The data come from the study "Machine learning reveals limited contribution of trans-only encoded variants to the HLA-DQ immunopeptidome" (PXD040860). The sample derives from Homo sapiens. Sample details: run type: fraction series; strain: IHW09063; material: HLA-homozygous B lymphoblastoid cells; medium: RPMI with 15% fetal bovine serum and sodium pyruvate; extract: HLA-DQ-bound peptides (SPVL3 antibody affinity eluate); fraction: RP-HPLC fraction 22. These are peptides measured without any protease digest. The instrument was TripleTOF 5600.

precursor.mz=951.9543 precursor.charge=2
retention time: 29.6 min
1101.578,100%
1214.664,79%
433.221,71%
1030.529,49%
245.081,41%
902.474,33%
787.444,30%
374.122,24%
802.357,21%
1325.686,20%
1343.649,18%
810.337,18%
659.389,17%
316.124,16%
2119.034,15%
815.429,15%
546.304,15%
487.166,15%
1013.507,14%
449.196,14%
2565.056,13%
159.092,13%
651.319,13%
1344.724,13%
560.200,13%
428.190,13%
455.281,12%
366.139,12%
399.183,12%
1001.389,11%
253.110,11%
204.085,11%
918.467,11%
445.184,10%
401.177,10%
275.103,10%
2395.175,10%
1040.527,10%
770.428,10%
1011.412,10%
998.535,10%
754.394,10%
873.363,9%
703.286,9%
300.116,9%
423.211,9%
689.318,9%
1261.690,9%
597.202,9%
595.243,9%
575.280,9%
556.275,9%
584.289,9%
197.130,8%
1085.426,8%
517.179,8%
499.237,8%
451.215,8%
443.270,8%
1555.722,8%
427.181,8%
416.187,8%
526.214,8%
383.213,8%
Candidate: DEEWELAQDQLIRNSG
Conf.: 99%
Modifications: none
Chemical formula: C80H123N23O31
Calculated monoisotopic mass: 1901.8755 Da
Precursor error: +9.7 ppm
Protein: Polypeptide N-acetylgalactosaminyltransferase 6 (GALNT6, Q8NCL4)
Residues: 578-593
Organism: Homo sapiens
Measured neutral mass: 1901.894 Da
Order not fixed by the main ion series: D1-E2, R13-G16
Identified fragments: 159.092 is Imm-W | 245.081 is b2 | 374.122 is b3 | 416.187 is y4-NH3 | 433.221 is y4 | 546.304 is y5 | 560.200 is b4 | 659.389 is y6 | 770.428 is y7-NH3 | 787.444 is y7 | 802.357 is b6 | 873.363 is b7 | 902.474 is y8 | 1013.507 is y9-NH3 | 1030.529 is y9 | 1101.578 is y10 | 1214.664 is y11 | 1325.686 is y12-H2O